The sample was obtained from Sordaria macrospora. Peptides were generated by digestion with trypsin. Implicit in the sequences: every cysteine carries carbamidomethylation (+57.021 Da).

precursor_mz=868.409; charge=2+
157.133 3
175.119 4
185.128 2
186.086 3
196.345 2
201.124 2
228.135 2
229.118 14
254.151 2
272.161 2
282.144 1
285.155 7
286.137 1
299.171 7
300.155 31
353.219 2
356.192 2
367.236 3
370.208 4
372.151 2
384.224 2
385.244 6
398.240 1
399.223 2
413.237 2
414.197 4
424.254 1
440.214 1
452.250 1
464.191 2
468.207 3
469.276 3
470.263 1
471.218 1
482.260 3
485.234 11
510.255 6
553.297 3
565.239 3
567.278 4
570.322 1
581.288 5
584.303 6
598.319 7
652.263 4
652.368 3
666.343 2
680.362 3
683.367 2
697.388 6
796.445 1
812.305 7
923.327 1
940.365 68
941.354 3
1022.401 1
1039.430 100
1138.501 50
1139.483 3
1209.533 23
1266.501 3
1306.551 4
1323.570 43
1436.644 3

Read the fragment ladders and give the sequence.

The precursor has m/z 868.409 and charge 2+, which gives a neutral mass of 1734.803 Da.

y ions, from the C-terminus, starting at water plus a proton (19.018):
y1 175.119: +156.101 = R
y3 464.191: +289.072 = a gap (could be C(+57.02) + E, in either order)
y4 565.239: +101.048 = T
y5 652.263: +87.024 = S
y6 812.305: +160.042 = C(+57.02)
y? 940.365: +128.060 = a gap (could be Q, or A + G, in either order)
y? 1039.430: +99.065 = V
y? 1138.501: +99.071 = V
y? 1209.533: +71.032 = A
y? 1323.570: +114.037 = N
y? 1436.644: +113.074 = L/I
Difference between MH+ and the last y ion: 299.17 = a gap (could be L/I + W, in either order)

b ions read from the N-terminal end; the starting point is a proton (1.007):
b2 229.118: +228.111 = a gap (could be D + L/I, or E + V, or M + P, in either order)
b3 300.155: +71.037 = A
b4 413.237: +113.082 = L/I
b6 598.319: +185.082 = a gap (could be A + N, or G + Q, in either order)
b7 697.388: +99.069 = V

Putting the steps together: [228.111]ALNAVV[128.060]CST[289.072]R. This is not a full sequence. Leu and Ile weigh the same, so both are written L.

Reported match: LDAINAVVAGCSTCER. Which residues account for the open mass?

228.111: LD, 228.111 by calculation
128.060: AG, 128.059 by calculation
289.072: C[+57.0215]E, 289.073 by calculation
The peptide's calculated mass is 1734.803 Da.

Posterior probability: 99%
What each peak is: internal-AI-CO (157.133); y1 (175.119); internal-AI (185.128); internal-NA (186.086); a2 (201.124); internal-IN (228.135); b2 (229.118); a3 (272.161); b3-H2O (282.144); internal-NAV (285.155); internal-AIN (299.171); b3 (300.155); internal-AINA (370.208); internal-NAVV (384.224); a4 (385.244); internal-INAV (398.240); b4 (413.237); internal-DAIN (414.197); y3 (464.191); b5-NH3 (510.255); y4 (565.239); a6 (570.322); b6-NH3 (581.288); b6 (598.319); y5 (652.263); b7-NH3 (680.362); b7 (697.388); y6 (812.305); y8-NH3 (923.327); y8 (940.365); y9-NH3 (1022.401); y9 (1039.430); y10 (1138.501); y11 (1209.533); y12-NH3 (1306.551); y12 (1323.570); y13 (1436.644)